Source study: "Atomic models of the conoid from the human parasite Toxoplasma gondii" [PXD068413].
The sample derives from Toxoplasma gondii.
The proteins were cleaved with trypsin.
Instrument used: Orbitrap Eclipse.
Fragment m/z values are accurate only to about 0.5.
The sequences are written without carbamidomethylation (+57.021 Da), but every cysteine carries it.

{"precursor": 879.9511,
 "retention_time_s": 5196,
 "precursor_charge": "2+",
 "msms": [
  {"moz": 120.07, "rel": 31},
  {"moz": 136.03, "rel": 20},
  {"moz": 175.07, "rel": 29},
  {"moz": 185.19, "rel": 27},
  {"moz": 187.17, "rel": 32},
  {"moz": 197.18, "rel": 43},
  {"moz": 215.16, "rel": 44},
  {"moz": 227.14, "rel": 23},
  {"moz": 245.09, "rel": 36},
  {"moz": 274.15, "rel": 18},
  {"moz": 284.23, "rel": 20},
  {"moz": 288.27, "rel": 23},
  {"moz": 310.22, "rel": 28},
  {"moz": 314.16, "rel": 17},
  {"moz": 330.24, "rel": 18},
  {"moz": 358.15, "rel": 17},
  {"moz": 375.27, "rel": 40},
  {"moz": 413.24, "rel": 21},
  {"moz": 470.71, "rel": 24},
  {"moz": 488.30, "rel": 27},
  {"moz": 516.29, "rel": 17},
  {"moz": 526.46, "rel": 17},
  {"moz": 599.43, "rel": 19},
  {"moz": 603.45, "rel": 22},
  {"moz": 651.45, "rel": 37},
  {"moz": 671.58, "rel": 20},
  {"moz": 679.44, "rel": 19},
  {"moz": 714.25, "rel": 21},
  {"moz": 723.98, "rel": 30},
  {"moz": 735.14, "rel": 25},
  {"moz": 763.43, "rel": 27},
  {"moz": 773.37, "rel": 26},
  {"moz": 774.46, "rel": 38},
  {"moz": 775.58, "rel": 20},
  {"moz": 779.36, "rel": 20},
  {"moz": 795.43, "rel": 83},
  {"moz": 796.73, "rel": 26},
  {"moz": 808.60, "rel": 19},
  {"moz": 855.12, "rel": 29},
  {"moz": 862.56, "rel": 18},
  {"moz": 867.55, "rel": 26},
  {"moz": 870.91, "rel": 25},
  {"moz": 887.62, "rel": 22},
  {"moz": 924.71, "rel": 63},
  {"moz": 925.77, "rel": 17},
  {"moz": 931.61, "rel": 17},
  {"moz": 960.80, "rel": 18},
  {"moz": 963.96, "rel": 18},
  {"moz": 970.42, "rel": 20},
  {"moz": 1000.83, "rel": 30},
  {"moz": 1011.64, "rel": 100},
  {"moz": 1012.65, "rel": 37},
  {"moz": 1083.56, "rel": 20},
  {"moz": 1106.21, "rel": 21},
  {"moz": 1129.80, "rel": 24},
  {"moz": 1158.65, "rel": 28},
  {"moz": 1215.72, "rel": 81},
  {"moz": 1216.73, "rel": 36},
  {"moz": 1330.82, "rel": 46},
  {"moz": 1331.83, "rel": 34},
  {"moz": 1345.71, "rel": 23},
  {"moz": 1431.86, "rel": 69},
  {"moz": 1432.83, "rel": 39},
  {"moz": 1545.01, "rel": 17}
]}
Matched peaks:
y1 +R: 175.07
y3 +LS: 375.27
y4 +L: 488.30
y5 +Y: 651.45
y7 +TD: 867.55
y8 +G: 924.71
y9 +S: 1011.64
y10 +F: 1158.65
y11 +G: 1215.72
y12 +D: 1330.82
y13 +T: 1431.86
y14 +L: 1545.01
b2 +LT: 215.16
b2-18: 197.18
b3-18: 310.22
b5-18: 526.46
a2: 187.17
a5: 516.29
parent-18(2+): 870.91
imm. F: 120.07
imm. Y: 136.03
y8 13C: 925.77
y9 13C: 1012.65
y11 13C: 1216.73
y12 13C: 1331.83
y13 13C: 1432.83
Assignment: LTLTDGFSGTDYLLSR
Estimated probability: 0.99
Other contenders: nothing close
Modifications: none
Theoretical neutral mass: 1757.8836 Da
Mass error: +2.3 ppm
Explained intensity: 52%
Cleavages seen: 12 of 15
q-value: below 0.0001
Neutral mass: 1757.888 Da
Order not fixed by the main ion series: L1-T2, T10-D11, L14-S15